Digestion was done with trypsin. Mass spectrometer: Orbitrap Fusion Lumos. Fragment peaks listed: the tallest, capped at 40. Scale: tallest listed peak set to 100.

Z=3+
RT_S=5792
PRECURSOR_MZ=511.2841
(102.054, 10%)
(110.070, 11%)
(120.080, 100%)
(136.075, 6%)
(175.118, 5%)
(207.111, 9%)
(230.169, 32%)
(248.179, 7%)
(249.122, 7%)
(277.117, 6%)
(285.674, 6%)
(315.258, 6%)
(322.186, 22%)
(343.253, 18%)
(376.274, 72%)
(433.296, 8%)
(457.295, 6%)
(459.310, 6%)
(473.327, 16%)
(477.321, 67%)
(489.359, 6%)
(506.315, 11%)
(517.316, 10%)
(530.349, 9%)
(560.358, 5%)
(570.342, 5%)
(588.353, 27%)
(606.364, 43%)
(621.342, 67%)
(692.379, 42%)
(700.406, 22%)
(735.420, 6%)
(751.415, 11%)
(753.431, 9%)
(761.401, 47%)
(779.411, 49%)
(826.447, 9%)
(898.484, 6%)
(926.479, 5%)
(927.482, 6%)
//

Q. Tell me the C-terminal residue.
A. It is lysine (K).

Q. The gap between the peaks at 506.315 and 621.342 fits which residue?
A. Taking the difference yields 115.027, in agreement with aspartate (D), residue mass 115.027.

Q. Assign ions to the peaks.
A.
y1 376.274
y2 477.321
b1 343.253
b2 506.315
b3 621.342
b4 692.379
y2-H2O 459.310
a1 315.258
int. TF 249.122
imm. F 120.080
imm. Y 136.075
cleaved tag 230.169

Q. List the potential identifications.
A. [+229.1629]-IYDADTFTK[+229.1629]
Chance of being right: 98%

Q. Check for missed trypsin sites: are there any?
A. There are none.